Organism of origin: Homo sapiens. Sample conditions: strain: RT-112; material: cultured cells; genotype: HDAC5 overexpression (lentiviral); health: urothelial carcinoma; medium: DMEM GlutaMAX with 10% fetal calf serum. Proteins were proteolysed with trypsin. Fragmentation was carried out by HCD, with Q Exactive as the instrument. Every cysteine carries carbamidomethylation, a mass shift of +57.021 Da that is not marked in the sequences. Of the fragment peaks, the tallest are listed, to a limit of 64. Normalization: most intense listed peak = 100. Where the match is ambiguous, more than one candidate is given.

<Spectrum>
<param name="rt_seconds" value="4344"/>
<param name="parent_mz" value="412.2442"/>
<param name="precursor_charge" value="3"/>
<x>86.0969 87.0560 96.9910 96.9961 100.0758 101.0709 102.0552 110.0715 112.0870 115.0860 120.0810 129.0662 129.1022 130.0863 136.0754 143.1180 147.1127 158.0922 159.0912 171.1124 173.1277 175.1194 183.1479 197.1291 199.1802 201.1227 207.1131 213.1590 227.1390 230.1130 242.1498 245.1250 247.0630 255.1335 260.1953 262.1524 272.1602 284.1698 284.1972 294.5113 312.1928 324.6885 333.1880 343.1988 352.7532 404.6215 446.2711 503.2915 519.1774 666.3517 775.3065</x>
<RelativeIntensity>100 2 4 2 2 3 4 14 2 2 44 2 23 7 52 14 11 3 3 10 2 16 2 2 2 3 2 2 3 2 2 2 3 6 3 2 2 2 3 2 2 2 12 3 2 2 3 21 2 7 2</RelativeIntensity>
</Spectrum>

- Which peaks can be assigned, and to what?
  y1+ = 175.12; y2+ = 262.15; y3+ = 333.19; y4+ = 446.27; y5+ = 503.29; y6+ = 666.35; b3+ = 230.11; b4+ = 343.20; y1-NH3+ = 158.09; y2-NH3+ = 245.13; internal GI-CO = 143.12; internal GI = 171.11; internal GLA = 242.15; internal TGI = 272.16; internal GIL = 284.20; imm L/I = 86.10; imm R-NH3 = 112.09; imm Y = 136.08

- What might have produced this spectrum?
  ATGILLYGLASR
Assignment confidence: secure

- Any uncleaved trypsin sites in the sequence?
  No.

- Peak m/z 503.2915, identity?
  The signal at m/z 503.2915 corresponds to y5+, namely the last 5 residues (GLASR), charge 1+.